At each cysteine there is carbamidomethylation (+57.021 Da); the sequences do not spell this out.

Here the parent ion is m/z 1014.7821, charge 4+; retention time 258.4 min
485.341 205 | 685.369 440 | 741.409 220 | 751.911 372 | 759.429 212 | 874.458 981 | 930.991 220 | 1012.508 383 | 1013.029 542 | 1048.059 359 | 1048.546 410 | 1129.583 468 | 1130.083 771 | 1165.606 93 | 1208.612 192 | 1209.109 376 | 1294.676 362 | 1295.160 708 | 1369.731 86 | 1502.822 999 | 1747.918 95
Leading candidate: TGVSLSTLGPGATNLVTASAYAYLGGMPMMMITGQKPIKK (strong, 90%)
Modified residues: none
Mass error: +0.6 ppm
Explained intensity: 75%
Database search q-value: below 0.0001
Marked peaks: 485.34 is y4, 741.41 is b8-H2O, 751.91 is y13++, 759.43 is b8, 874.46 is y16++, 930.99 is y17++, 1048.06 is y19++, 1048.55 is y30+++, 1129.58 is y20++, 1130.08 is y20++ isotope, 1208.61 is y22++, 1209.11 is y22++ isotope, 1294.68 is y24++, 1369.73 is b15, 1502.82 is y13, 1747.92 is y16

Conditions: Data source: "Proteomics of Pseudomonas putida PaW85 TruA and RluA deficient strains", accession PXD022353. The sample is from Pseudomonas putida KT2440. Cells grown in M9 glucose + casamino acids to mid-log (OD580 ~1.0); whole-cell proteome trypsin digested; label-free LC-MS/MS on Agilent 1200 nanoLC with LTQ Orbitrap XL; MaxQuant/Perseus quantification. Experimental condition: strain: PaW85 (KT2440 isogenic); material: whole cells; genotype: truA deletion; medium: M9 glucose + casamino acids; time: mid-log phase. Protease for the digest: trypsin. The measurements were made on LTQ Orbitrap XL.